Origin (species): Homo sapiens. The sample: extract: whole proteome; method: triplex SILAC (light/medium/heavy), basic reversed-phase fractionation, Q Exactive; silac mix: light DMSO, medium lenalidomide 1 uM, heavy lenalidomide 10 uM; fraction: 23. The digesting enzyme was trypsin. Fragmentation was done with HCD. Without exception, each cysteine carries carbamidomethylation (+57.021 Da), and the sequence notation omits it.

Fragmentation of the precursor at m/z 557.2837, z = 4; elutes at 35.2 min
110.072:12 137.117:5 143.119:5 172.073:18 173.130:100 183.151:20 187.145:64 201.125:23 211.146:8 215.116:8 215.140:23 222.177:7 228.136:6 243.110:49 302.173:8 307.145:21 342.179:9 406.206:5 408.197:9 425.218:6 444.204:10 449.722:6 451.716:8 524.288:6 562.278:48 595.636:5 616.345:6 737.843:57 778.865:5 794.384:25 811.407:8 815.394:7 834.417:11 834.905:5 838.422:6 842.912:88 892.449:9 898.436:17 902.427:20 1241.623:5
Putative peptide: SLNGAVPLGSNAREESSIHCK (0.90)
Formula: C91H152N30O33S | Share of listed intensity explained: 68% | Bond coverage: 7 of 20 | Protein: Activity-dependent neuroprotector homeobox protein (ADNP, Q9H2P0) | Protein positions: 204-224 | Taxon: Homo sapiens | Precursor neutral mass: 2225.106 Da | Residues the ladder does not order: S1-L2, N3-A5, G9-I18, C20-K21
Interpreted peaks: 307.145: y2; 444.204: y3; 737.843: y13^2; 794.384: y14^2; 842.912: y15^2; 562.278: y15^3; 892.449: y16^2; 201.125: b2; 425.218: b5-H2O; 524.288: b6-H2O; 173.130: a2; 172.073: NG internal; 183.151: PL-CO internal; 211.146: PL internal; 228.136: LN internal; 243.110: NGA internal; 342.179: NGAV internal; 110.072: immonium H